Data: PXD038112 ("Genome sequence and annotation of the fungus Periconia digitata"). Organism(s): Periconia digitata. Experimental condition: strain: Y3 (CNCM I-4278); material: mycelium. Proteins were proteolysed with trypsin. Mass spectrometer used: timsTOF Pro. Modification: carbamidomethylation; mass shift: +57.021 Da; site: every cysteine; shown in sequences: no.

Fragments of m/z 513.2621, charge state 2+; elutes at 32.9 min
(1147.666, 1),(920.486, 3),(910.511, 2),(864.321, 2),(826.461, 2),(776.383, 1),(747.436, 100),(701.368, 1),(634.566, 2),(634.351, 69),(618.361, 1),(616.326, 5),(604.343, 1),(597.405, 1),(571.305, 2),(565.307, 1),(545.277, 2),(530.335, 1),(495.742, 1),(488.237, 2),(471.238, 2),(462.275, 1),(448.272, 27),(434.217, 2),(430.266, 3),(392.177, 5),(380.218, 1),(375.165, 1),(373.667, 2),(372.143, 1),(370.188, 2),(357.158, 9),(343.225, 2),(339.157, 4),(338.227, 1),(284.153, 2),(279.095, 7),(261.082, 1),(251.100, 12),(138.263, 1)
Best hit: DYLWSTLK
How sure: 0.99
PTMs: none | Calculated mass: 1024.5229 Da | Bonds covered: 3 of 7 | Neutral mass: 1024.510 Da
Peak identities: 448.272 y(4), 634.351 y(5), 747.436 y(6), 279.095 b(2), 392.177 b(3), 343.225 y(3)-H2O, 430.266 y(4)-H2O, 261.082 b(2)-H2O, 251.100 a(2), 375.165 int. WST